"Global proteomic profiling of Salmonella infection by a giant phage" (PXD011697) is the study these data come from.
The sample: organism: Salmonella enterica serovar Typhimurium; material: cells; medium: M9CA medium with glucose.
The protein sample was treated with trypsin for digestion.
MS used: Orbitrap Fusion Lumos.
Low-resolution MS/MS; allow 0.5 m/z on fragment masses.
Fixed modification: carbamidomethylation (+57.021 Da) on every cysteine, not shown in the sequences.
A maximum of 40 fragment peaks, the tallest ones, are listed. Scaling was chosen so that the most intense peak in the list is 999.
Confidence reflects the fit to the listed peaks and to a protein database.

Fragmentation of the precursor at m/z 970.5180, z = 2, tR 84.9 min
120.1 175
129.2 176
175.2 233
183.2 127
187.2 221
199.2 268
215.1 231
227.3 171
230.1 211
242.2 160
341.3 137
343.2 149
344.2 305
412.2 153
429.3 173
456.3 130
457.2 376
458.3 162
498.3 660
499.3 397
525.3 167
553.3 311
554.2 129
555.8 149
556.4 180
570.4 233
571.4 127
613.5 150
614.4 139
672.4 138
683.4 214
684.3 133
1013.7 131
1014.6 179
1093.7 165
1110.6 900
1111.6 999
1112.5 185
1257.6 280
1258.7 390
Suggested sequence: LINDNIFPPGTFLPPER, confident, 99%
PTMs: none; Theoretical neutral mass: 1939.0203 Da; Precursor error: +0.6 ppm; Cleavages seen: 9 of 16; Measured neutral mass: 1939.021 Da; Residues the ladder does not order: P9-L13, P14-E16
Annotated peaks: Imm-F at 120.1 | y1+ at 175.2 | a2+ at 199.2 | b2+ at 227.3 | b3+ at 341.3 | b4+ at 456.3 | y4+ at 498.3 | b5-NH3+ at 553.3 | b5-NH3+ iso1 at 554.2 | y10++ at 555.8 | b5+ at 570.4 | b6+ at 683.4 | y9+ at 1013.7 | y10-NH3+ at 1093.7 | y10+ at 1110.6 | y11+ at 1257.6